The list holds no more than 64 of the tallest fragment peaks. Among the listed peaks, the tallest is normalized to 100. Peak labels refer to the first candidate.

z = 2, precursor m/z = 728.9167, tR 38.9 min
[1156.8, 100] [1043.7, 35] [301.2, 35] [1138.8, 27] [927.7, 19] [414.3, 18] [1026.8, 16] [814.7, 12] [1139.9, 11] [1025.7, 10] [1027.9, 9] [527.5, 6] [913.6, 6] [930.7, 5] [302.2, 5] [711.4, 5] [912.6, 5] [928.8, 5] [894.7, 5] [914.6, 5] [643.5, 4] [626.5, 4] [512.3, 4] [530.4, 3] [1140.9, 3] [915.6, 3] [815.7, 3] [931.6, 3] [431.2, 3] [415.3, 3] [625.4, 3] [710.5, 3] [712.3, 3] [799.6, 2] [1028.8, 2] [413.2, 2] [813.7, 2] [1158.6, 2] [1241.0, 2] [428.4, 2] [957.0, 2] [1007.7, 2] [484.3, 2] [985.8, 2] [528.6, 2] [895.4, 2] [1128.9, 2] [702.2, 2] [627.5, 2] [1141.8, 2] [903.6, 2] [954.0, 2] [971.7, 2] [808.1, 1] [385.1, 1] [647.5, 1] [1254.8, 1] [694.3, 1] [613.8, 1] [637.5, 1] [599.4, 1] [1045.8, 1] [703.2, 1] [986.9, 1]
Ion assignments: 1156.8: b11; 1043.7: b10; 301.2: y3; 1138.8: b11-H2O; 927.7: y9; 414.3: y4; 1026.8: y10; 814.7: y8; 1139.9: b11-H2O iso1; 1025.7: b10-H2O; 1027.9: y10 iso1; 527.5: y5; 930.7: b9; 912.6: b9-H2O; 928.8: y9 iso1; 643.5: b6; 626.5: y6; 512.3: b5-H2O; 530.4: b5; 815.7: y8 iso1; 931.6: b9 iso1; 431.2: b4; 415.3: y4 iso1; 625.4: b6-H2O; 413.2: b4-H2O; 528.6: y5 iso1; 627.5: y6 iso1
Interpretation: ESDVVISTVLIPGK 99%
Modifications: none
Calculated monoisotopic mass: 1455.8185 Da
Mass error: +0.3 ppm
Bonds covered: 7 of 13
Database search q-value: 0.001

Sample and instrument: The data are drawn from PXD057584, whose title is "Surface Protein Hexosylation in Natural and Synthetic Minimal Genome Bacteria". Species in the dataset: Mycoplasmoides genitalium G37 and Mycoplasma mycoides subsp. capri str. GM12. Recorded for this sample: strain: JCVI-Syn3A; material: membrane-enriched cell fraction; genotype: synthetic minimal genome; medium: SP4 medium with 3 mg/mL maltose; time: stationary phase; extract: trypsin/Lys-C digest, C18 cleanup. Proteins were digested with trypsin. The data come from LTQ Orbitrap Velos Pro. Fragment tolerance: 0.5 m/z.